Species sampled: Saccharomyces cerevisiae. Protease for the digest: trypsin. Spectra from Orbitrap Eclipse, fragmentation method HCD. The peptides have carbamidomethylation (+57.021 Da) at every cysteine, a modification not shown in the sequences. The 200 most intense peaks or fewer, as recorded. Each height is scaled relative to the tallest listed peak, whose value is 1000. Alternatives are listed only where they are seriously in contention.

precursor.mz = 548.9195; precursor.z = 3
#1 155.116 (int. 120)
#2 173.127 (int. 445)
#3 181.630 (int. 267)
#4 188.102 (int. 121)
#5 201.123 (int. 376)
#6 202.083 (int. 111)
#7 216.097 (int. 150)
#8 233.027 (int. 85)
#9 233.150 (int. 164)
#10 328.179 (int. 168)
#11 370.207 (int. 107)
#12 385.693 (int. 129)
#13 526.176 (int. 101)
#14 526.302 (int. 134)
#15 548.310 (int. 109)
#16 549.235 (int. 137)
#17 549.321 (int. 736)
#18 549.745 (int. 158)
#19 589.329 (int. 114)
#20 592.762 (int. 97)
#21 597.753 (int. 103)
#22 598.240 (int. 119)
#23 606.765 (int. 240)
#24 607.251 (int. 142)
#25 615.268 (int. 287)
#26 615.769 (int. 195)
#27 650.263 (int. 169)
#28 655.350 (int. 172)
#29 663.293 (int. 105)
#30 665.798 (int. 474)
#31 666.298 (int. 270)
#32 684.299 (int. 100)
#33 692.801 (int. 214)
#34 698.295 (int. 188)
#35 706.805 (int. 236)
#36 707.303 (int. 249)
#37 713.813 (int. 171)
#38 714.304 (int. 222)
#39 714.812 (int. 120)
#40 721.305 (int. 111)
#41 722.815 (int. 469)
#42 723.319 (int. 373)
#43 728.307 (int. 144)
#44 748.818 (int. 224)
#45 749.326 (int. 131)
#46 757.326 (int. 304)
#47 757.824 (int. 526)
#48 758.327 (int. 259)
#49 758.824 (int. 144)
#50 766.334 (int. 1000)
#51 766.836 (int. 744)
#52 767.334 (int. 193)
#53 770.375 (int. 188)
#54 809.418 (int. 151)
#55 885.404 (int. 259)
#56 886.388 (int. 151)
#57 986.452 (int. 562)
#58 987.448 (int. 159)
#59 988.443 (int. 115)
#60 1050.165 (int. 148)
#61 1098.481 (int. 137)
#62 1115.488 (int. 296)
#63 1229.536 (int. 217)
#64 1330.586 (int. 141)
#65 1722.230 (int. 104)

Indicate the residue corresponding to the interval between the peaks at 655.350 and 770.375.
The gap is 115.025, which matches aspartate (D), residue mass 115.027.

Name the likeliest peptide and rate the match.
1. LSNTNETDDERHLT, 0.99

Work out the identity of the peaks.
y13²⁺: 766.334
y13²⁺ M+1: 766.836
y8: 986.452
y13-NH3²⁺: 757.824
y11²⁺: 665.798
y12²⁺: 722.815
a2: 173.127
b2: 201.123
y12²⁺ M+1: 723.319
y13-H2O²⁺: 757.326
y9: 1115.488
y10²⁺: 615.268
y11²⁺ M+1: 666.298
y7: 885.404
y13-NH3²⁺ M+1: 758.327
b12²⁺ M+1: 707.303
y10-NH3²⁺: 606.765
b12²⁺: 706.805
y12-NH3²⁺: 714.304
y10: 1229.536
y10²⁺ M+1: 615.769
y13²⁺ M+2: 767.334
b12-NH3²⁺: 698.295
y6: 770.375
y5: 655.350
y12-H2O²⁺: 713.813
y5²⁺: 328.179
y2: 233.150
y8 M+1: 987.448
internal NT: 216.097
y13-NH3²⁺ M+2: 758.824
y11: 1330.586
y6²⁺: 385.693
internal NT-CO: 188.102
y12-NH3²⁺ M+1: 714.812
y8 M+2: 988.443
internal SN: 202.083
y3: 370.207